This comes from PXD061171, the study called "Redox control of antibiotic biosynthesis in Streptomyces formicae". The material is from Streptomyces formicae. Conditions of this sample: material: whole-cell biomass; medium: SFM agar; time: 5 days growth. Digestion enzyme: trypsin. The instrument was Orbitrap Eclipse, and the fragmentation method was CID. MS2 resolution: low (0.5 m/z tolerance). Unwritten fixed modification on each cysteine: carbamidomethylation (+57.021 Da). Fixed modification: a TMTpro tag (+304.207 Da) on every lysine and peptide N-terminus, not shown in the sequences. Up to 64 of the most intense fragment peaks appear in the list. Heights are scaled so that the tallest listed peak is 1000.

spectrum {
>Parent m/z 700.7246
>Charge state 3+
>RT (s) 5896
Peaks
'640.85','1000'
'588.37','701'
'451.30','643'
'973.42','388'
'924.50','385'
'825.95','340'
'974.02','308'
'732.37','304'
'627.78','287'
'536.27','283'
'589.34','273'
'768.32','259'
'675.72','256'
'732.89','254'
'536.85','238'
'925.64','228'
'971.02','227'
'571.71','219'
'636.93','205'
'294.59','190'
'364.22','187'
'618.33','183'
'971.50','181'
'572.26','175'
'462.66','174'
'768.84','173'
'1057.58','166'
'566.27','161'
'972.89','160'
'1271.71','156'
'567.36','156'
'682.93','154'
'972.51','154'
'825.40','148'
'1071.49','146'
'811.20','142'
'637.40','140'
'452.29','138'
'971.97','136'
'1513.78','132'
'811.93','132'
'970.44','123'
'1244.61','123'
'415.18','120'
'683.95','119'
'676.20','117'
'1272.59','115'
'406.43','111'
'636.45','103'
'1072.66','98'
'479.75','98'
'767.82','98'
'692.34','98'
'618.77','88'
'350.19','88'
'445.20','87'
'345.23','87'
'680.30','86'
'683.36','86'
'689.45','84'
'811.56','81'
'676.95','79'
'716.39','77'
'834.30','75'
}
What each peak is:
451.30  y1 +K
588.37  y2 +H
716.39  y3 +Q
479.75  y5++ +EL
924.50  b5
1071.49  b6 +F
536.27  b6++
571.71  b7++ +A
1271.71  b8 +E
825.40  b11++ +LQH
636.45  b8++ or y8-H2O++
811.56  b4 or y4-H2O
452.29  y1 iso1
589.34  y2 iso1
925.64  b5 iso1
1072.66  b6 iso1
1272.59  b8 iso1
Putative peptide: TFEELFAELQHK
P(correct): 0.99
Competing matches: nothing close
PTMs: only the fixed ones
Formula: C85[13C]14H152N18[15N]4O27
Intensity explained: 31%
Residues the ladder does not order: T1-L5